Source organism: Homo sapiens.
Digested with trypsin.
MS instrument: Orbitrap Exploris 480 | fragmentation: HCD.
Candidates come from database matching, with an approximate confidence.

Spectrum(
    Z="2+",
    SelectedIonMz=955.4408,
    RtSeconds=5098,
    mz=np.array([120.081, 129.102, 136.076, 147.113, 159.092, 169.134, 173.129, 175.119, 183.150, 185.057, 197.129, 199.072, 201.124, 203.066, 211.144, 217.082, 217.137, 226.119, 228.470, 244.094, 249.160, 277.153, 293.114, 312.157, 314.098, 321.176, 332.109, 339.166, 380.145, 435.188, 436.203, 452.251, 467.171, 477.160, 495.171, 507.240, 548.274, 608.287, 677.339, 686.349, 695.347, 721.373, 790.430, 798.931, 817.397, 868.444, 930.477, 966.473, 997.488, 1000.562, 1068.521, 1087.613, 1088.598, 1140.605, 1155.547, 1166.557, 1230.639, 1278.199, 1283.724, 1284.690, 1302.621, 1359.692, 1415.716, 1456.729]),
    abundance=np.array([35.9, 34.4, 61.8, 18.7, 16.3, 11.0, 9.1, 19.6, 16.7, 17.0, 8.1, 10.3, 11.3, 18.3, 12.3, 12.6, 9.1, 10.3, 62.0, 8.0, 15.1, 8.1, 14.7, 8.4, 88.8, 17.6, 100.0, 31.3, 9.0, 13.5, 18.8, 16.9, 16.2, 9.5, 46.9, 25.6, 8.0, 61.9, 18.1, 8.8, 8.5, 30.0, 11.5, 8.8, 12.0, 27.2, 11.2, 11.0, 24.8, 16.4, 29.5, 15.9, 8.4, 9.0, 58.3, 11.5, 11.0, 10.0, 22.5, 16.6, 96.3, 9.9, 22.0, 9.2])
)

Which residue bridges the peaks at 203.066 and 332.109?
Observed 129.043, residue mass 129.043, matched to glutamate (E).

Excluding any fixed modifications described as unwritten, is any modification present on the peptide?
No, there is none to report.

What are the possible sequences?
DSEYIFSAEFITADSSK
Certainty: 0.99
Runners-up: none

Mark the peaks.
120.08 (Imm-F) | 129.10 (y(1)-H2O) | 136.08 (Imm-Y) | 147.11 (y(1)) | 185.06 (b(2)-H2O) | 199.07 (internal SE-H2O) | 203.07 (b(2)) | 217.08 (internal SE) | 249.16 (internal YI-CO) | 277.15 (internal YI) | 293.11 (internal EY) | 314.10 (b(3)-H2O) | 321.18 (y(3)) | 332.11 (b(3)) | 380.15 (internal SEY) | 435.19 (internal FSAE) | 436.20 (y(4)) | 477.16 (b(4)-H2O) | 495.17 (b(4)) | 507.24 (y(5)) | 608.29 (y(6)) | 721.37 (y(7)) | 868.44 (y(8)) | 997.49 (y(9)) | 1068.52 (y(10)) | 1155.55 (y(11)) | 1302.62 (y(12)) | 1415.72 (y(13))